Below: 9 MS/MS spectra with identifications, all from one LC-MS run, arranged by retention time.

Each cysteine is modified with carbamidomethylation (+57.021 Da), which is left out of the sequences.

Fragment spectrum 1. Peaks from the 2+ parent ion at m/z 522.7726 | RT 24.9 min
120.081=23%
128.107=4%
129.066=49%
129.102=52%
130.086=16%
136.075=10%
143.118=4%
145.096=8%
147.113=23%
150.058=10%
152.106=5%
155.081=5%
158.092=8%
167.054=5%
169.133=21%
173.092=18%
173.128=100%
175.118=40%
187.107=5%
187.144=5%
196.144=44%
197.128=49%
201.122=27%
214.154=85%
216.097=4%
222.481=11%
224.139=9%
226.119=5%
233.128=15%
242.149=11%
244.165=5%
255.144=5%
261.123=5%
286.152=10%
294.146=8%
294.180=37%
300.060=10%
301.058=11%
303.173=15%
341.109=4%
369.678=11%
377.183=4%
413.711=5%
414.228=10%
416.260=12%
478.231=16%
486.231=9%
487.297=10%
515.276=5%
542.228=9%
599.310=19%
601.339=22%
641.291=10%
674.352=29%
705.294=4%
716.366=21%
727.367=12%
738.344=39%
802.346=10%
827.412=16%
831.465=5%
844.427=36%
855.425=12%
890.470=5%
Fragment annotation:
y(1)	175.118
y(2)	303.173
y(3)	416.260
y(4)	487.297
y(5)	601.339
y(6)	716.366
y(7)	844.427
b(2)	201.122
y(1)-NH3	158.092
y(2)-NH3	286.152
y(7)-H2O++	413.711
a(2)	173.128
Ranking:
#1 SIQDNALQR 99%
Chemical formula: C42H73N15O16; Source protein: Myotubularin-related protein 5 (Sbf1, Q6ZPE2); Taxon: Mus musculus

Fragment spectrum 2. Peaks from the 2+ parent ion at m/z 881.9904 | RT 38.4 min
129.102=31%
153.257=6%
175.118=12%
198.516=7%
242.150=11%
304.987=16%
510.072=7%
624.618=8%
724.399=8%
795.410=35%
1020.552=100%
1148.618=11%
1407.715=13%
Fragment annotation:
y(1)	175.118
y(6)	724.399
y(9)	1020.552
y(10)	1148.618
y(12)	1407.715
internal LQ	242.150
Ranking:
#1 KLLQMQPAQHGEIIR via the M+1 peak 90%
Chemical formula: C77H132N24O21S; Source protein: AP-3 complex subunit beta-1 (Ap3b1, Q9Z1T1); Taxon: Mus musculus

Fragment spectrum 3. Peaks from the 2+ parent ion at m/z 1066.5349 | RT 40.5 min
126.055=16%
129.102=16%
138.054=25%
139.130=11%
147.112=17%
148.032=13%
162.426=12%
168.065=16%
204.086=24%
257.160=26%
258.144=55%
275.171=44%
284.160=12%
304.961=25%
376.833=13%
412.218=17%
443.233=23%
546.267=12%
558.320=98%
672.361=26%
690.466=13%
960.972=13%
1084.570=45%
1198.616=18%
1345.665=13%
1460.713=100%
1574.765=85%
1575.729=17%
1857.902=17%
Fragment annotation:
y(1)	147.112
y(2)	275.171
y(5)	558.320
y(6)	672.361
b(4)	443.233
b(11)	1084.570
b(12)	1198.616
b(13)	1345.665
b(14)	1460.713
b(15)	1574.765
b(18)	1857.902
y(1)-H2O	129.102
y(2)-H2O	257.160
y(2)-NH3	258.144
internal PVS	284.160
internal PSVQ	412.218
Ranking:
#1 ASQRPVSSTGINFDNPSVQK 90%
Chemical formula: C90H146N28O32; Source protein: Nuclear receptor coactivator 5 (Ncoa5, Q91W39); Taxon: Mus musculus

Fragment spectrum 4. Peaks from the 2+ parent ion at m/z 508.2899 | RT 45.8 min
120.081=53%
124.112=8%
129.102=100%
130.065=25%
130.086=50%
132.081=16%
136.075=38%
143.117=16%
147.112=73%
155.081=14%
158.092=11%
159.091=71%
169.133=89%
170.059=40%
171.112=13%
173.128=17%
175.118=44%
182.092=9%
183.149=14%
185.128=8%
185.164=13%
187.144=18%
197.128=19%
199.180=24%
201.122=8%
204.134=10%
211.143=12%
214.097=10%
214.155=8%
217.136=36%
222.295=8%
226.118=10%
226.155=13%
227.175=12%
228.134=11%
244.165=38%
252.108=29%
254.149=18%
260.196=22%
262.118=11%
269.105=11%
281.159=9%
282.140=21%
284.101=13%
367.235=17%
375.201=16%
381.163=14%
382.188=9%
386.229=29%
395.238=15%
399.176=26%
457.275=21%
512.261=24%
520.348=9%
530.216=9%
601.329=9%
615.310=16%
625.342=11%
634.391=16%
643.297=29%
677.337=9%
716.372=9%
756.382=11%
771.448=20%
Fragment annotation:
y(1)	147.112
y(2)	260.196
y(4)	520.348
y(5)	634.391
y(6)	771.448
y(6)++	386.229
b(3)	382.188
b(5)	643.297
b(6)	756.382
y(1)-H2O	129.102
y(1)-NH3	130.086
a(2)	217.136
internal NFI	375.201
internal HNF	399.176
internal HNFI	512.261
internal MHNF	530.216
imm F	120.081
Ranking:
#1 LMHNFILK 99%
Chemical formula: C48H78N12O10S; Source protein: Dynein light chain roadblock-type 1 (Dynlrb1, P62627); Taxon: Mus musculus

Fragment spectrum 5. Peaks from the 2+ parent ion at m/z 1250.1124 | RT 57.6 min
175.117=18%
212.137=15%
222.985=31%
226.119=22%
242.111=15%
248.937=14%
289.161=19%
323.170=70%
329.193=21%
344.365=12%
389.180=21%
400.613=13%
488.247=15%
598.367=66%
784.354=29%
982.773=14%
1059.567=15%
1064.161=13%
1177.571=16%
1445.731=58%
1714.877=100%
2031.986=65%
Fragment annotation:
y(1)	175.117
y(3)	289.161
y(6)	598.367
y(11)	1059.567
y(15)	1445.731
y(18)	1714.877
y(21)	2031.986
y(24)++	1177.571
b(3)	242.111
b(8)	784.354
internal PQ	226.119
internal PPQ	323.170
Ranking:
#1 SGPPQPGYPTAPTSTSGPGYPLVGGR via the M+1 peak 90%
Chemical formula: C111H168N30O36; Source protein: Vacuolar protein sorting-associated protein 37C (Vps37c, Q8R105); Taxon: Mus musculus

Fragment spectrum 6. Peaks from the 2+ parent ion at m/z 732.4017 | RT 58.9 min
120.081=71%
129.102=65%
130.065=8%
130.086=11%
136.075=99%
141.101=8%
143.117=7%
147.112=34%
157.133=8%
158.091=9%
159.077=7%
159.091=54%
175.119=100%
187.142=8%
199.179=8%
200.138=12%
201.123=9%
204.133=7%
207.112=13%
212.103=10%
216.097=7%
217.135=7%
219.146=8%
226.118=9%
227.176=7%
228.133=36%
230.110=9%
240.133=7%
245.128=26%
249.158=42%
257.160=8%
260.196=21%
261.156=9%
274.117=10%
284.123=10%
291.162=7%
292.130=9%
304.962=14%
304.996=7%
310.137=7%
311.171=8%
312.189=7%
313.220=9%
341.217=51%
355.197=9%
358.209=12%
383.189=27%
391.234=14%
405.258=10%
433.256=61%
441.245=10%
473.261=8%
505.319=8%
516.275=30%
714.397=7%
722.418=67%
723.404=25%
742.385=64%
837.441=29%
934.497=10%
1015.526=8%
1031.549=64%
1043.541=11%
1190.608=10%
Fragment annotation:
y(1)	175.119
y(6)	722.418
y(7)	837.441
y(8)	934.497
y(9)	1031.549
y(9)++	516.275
b(3)	433.256
b(6)	742.385
b(9)	1043.541
b(10)	1190.608
y(1)-NH3	158.091
y(2)-NH3	257.160
a(2)	249.158
a(3)	405.258
p-H2O++	723.404
internal SL	201.123
internal LF	261.156
internal PPN[Deamidated]	310.137
imm F	120.081
imm Y	136.075
Ranking:
#1 YLRPPN[Deamidated]TSLFVR 99%
Chemical formula: C68H106N18O18

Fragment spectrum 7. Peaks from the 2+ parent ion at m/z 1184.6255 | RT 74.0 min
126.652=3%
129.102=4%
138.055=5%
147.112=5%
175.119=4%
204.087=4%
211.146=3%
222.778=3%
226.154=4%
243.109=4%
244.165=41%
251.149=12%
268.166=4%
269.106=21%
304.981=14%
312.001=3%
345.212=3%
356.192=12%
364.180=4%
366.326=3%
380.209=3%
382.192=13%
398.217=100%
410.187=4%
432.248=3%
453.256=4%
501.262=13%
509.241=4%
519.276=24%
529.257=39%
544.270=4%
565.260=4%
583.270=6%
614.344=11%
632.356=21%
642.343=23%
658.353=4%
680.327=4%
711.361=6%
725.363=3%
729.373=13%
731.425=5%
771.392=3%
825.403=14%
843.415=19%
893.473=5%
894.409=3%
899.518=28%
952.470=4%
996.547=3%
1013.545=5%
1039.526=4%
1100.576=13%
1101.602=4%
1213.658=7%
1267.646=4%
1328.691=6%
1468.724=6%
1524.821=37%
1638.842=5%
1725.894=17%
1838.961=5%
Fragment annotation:
y(1)	147.112
y(2)	244.165
y(3)	345.212
y(4)	432.248
y(5)	519.276
y(6)	632.356
y(7)	731.425
y(9)	899.518
y(10)	1013.545
y(11)	1100.576
y(12)	1213.658
y(13)	1328.691
y(15)	1524.821
y(16)	1638.842
y(17)	1725.894
y(18)	1838.961
b(3)	398.217
b(4)	529.257
b(5)	642.343
b(6)	729.373
b(7)	843.415
b(9)	1039.526
b(11)	1267.646
b(13)	1468.724
y(1)-H2O	129.102
y(2)-H2O	226.154
y(5)-H2O	501.262
y(6)-H2O	614.344
y(10)-NH3	996.547
b(3)-H2O	380.209
b(6)-H2O	711.361
b(7)-H2O	825.403
internal LH	251.149
internal PAV	268.166
internal HM	269.106
internal LHM	382.192
Ranking:
#1 FLHMLSNPVDLSNPAVISSTPK via the M+1 peak 90%
Chemical formula: C106H171N27O32S; Source protein: Ral GTPase-activating protein subunit beta (Ralgapb, Q8BQZ4); Taxon: Mus musculus

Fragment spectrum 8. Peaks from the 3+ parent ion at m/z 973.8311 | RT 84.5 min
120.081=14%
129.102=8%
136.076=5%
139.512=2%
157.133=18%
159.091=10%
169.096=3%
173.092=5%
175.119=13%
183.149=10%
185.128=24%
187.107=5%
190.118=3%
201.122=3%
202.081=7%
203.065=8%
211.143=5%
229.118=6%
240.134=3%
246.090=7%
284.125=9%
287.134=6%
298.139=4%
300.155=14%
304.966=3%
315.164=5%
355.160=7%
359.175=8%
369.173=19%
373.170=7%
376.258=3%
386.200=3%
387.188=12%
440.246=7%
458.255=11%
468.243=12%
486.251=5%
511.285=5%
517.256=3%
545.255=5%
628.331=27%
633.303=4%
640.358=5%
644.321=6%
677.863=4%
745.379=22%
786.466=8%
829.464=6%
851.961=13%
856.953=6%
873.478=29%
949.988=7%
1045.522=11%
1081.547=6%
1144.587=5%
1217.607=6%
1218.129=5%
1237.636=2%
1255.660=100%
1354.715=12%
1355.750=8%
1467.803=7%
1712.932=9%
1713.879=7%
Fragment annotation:
y(1)	175.119
y(7)	745.379
y(8)	873.478
y(10)	1045.522
y(12)	1255.660
y(12)++	628.331
y(13)	1354.715
y(13)++	677.863
y(14)	1467.803
y(17)	1712.932
y(17)++	856.953
y(18)++	949.988
y(23)++	1217.607
b(2)	185.128
b(3)	300.155
b(4)	387.188
b(5)	486.251
y(12)-H2O	1237.636
b(4)-H2O	369.173
b(5)-H2O	468.243
a(2)	157.133
internal SV-H2O	169.096
internal PI-CO	183.149
internal SV	187.107
internal SL	201.122
internal DS	203.065
internal PI	211.143
internal LD	229.118
internal GGM	246.090
internal GGML	359.175
internal PIGDK	511.285
imm F	120.081
imm W	159.091
Ranking:
#1 ALDSVFSTSLWGGMLVPIGDKPSSIADR 90%
Chemical formula: C130H207N33O41S; Source protein: Sorting and assembly machinery component 50 homolog (Samm50, Q8BGH2); Taxon: Mus musculus

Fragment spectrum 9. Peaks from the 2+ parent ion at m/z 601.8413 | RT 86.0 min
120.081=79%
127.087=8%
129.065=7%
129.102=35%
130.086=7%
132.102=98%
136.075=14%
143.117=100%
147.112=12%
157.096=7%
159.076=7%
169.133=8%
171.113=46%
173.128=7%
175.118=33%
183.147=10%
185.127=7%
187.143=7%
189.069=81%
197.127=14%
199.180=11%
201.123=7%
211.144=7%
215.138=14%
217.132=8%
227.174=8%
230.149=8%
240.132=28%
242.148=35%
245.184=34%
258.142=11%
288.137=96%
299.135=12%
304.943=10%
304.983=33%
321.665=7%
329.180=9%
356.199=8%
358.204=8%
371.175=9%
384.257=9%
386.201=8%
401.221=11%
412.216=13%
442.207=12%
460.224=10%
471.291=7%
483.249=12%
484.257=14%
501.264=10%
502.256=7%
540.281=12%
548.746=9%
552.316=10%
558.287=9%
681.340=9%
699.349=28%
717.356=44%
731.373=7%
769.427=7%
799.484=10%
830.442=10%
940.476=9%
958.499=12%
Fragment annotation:
y(1)	132.102
y(2)	245.184
b(2)	189.069
b(3)	288.137
b(4)	401.221
b(8)	717.356
b(9)	830.442
b(11)	958.499
y(2)-H2O	227.174
b(5)-H2O	484.257
b(8)-H2O	699.349
internal SGL-H2O	240.132
internal GLA	242.148
internal SGL	258.142
internal ASGL	329.180
Ranking:
#1 MGVITASGLAGLL 99%
Chemical formula: C53H95N13O16S; Source protein: MICOS complex subunit Mic27 (Apool, Q78IK4); Taxon: Mus musculus

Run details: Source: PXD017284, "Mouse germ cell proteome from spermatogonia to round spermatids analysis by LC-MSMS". Sample species: Mus musculus. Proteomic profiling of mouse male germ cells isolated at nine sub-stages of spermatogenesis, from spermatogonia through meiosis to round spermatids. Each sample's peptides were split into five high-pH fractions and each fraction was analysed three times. Proteins were subjected to digestion with trypsin. The mass spectrometer used was Q Exactive HF, with HCD as the fragmentation method.